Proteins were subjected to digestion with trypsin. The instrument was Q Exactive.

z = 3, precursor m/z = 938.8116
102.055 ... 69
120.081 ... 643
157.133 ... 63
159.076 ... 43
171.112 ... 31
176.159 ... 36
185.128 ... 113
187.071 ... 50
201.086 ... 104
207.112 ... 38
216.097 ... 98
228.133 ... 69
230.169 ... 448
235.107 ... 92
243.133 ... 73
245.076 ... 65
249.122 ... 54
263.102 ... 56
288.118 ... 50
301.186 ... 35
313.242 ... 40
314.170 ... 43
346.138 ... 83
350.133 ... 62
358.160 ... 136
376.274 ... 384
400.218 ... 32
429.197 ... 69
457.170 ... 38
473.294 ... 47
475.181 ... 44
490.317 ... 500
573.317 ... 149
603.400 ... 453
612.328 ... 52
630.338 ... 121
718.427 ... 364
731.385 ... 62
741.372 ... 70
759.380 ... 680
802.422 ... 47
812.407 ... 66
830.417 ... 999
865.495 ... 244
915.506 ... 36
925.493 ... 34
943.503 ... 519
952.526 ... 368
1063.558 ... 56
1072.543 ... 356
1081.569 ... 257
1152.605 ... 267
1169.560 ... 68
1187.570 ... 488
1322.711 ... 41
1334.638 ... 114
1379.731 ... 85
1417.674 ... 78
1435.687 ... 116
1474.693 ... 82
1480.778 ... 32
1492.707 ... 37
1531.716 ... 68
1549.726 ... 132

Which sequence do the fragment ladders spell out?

Precursor m/z 938.8116 at 3+ works out to 2813.413 Da neutral mass.

y ions, from the C-terminus, starting at water plus a proton (19.018):
y1 376.274: +357.256 = K(+229.16)
y2 490.317: +114.043 = N
y3 603.400: +113.083 = L/I
y4 718.427: +115.027 = D
y5 865.495: +147.068 = F
y6 952.526: +87.031 = S
y7 1081.569: +129.043 = E
y8 1152.605: +71.036 = A
y10 1322.711: +170.106 = a gap that fits A + V, or G + L/I (order open)
y11 1379.731: +57.020 = G
y12 1480.778: +101.047 = T
End of the y ladder to MH+: 1333.64 = a gap, left open

b series read N-terminus first; origin at a proton (1.007):
b 573.317: +572.310 = a gap, left open
b 630.338: +57.021 = G
b 759.380: +129.042 = E
b 830.417: +71.037 = A
b 943.503: +113.086 = L/I
b 1072.543: +129.040 = E
b 1187.570: +115.027 = D
b 1334.638: +147.068 = F
b 1435.687: +101.049 = T
b 1492.707: +57.020 = G
b 1549.726: +57.019 = G

Between the cleavages of b 1549.726 and y 1152.605, by the precursor mass: 113.10 = L/I

Putting the steps together: <gap 572.310>GEALEDFTGGLAESFDLNK(tmt). This is not a full sequence. L is written for L/I.

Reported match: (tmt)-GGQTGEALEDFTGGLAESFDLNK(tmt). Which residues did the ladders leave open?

(tmt)-GGQT accounts for the 572.310 gap (calc. 572.312).
The peptide's calculated mass is 2813.413 Da.

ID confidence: 0.99
Identified fragments: 102.055 (imm(E)), 120.081 (imm(F)), 157.133 (int. AL-CO), 159.076 (int. TG), 171.112 (int. GL), 185.128 (int. AL), 187.071 (int. GE), 201.086 (int. EA), 207.112 (int. SF-CO), 216.097 (int. TGG), 228.133 (int. LN), 230.169 (cleaved tag), 235.107 (int. SF), 243.133 (int. LE), 245.076 (int. ED), 249.122 (int. FT), 263.102 (int. DF), 288.118 (int. TGE), 314.170 (int. EAL), 350.133 (int. SFD), 358.160 (int. LED), 376.274 (y1), 429.197 (int. ALED), 473.294 (y2-NH3), 490.317 (y2), 573.317 (b4), 603.400 (y3), 612.328 (b5-H2O), 630.338 (b5), 718.427 (y4), 731.385 (a6), 741.372 (b6-H2O), 759.380 (b6), 802.422 (a7), 812.407 (b7-H2O), 830.417 (b7), 865.495 (y5), 915.506 (a8), 925.493 (b8-H2O), 943.503 (b8), 952.526 (y6), 1063.558 (y7-H2O), 1072.543 (b9), 1081.569 (y7), 1152.605 (y8), 1169.560 (b10-H2O), 1187.570 (b10), 1322.711 (y10), 1334.638 (b11), 1379.731 (y11), 1417.674 (b12-H2O), 1435.687 (b12), 1474.693 (b13-H2O), 1480.778 (y12), 1492.707 (b13), 1531.716 (b14-H2O), 1549.726 (b14)